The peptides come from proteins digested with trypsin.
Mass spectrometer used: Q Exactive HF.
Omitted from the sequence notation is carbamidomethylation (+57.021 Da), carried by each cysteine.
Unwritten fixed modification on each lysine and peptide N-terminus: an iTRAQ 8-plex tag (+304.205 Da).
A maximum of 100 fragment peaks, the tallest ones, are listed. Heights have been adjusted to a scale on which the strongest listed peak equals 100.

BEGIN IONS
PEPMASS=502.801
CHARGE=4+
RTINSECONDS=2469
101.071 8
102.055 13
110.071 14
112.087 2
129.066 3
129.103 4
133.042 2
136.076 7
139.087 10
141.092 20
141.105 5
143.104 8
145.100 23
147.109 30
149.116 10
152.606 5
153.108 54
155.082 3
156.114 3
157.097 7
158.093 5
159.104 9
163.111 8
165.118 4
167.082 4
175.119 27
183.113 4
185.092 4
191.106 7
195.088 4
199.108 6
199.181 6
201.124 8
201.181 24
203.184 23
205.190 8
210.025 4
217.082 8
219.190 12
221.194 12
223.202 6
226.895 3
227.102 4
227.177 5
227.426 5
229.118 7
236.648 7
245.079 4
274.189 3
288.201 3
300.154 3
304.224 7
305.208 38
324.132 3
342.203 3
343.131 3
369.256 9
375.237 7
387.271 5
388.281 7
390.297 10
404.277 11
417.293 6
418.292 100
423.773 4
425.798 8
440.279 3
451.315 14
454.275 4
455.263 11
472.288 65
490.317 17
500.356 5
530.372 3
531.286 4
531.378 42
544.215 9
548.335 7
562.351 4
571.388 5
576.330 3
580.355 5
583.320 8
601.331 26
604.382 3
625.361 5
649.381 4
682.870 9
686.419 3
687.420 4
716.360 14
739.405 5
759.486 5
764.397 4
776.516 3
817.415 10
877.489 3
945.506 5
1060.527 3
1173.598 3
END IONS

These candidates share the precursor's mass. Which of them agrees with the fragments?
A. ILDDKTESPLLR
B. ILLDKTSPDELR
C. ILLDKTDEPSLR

The answer is C. Compare the matched b and y ions: 5 for A, 10 for B and 14 for C.

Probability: 0.99
Annotation: immonium E at 102.06, immonium R-NH3 at 112.09, y1-NH3+ at 158.09, y1+ at 175.12, y4++ at 236.65, y2+ at 288.20, internal LLD at 342.20, y3+ at 375.24, a1+ at 390.30, b1+ at 418.29, y4-H2O+ at 454.28, y4-NH3+ at 455.26, y4+ at 472.29, b2+ at 531.38, y5-H2O+ at 583.32, y5+ at 601.33, y8++ at 625.36, internal DKT at 649.38, y9++ at 682.87, y6+ at 716.36, y10++ at 739.41, b4+ at 759.49, y7+ at 817.42